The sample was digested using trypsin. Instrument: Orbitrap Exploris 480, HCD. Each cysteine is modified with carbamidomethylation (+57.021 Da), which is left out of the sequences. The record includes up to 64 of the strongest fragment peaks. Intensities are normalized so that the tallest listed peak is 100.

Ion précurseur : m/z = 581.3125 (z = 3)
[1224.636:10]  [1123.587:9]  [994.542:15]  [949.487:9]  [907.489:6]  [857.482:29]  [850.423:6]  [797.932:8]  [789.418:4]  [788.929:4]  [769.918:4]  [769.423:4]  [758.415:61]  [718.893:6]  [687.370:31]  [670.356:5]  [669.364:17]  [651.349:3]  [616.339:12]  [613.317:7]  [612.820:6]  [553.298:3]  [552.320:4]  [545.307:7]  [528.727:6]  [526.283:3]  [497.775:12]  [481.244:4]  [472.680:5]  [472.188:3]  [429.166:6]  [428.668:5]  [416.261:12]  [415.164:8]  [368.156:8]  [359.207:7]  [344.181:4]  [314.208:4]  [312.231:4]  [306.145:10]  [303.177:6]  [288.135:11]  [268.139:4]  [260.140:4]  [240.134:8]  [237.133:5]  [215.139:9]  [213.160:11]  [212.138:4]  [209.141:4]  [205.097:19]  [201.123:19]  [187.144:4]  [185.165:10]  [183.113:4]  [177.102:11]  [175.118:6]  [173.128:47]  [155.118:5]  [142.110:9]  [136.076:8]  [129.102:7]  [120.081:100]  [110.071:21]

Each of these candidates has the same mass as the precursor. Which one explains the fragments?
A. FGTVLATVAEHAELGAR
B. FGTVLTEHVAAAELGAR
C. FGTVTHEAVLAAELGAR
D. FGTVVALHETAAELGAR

B. The b and y ions that match come to 13 for A, 19 for B, 12 for C and 12 for D.

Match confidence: high
What each peak is: 110.071 -> Imm-H, 120.081 -> Imm-F, 173.128 -> int. TV-CO, 175.118 -> y1, 177.102 -> a2, 183.113 -> int. TV-H2O, 185.165 -> int. VL-CO, 187.144 -> int. LT-CO, 201.123 -> int. TV, 205.097 -> b2, 209.141 -> int. HV-CO, 213.160 -> int. VL, 215.139 -> int. LT, 237.133 -> int. HV, 288.135 -> b3-H2O, 303.177 -> y3, 306.145 -> b3, 314.208 -> int. TVL, 344.181 -> int. LTE, 368.156 -> int. TEH, 416.261 -> y4, 481.244 -> int. LTEH, 497.775 -> y10^2, 545.307 -> y5, 553.298 -> y11-H2O^2, 612.820 -> y12^2, 613.317 -> y12^2 isotope, 616.339 -> y6, 669.364 -> y13^2, 670.356 -> y7-NH3, 687.370 -> y7, 718.893 -> y14^2, 758.415 -> y8, 769.423 -> y15^2, 769.918 -> y15^2 isotope, 788.929 -> y16-H2O^2, 789.418 -> y16-NH3^2, 797.932 -> y16^2, 857.482 -> y9, 994.542 -> y10, 1123.587 -> y11, 1224.636 -> y12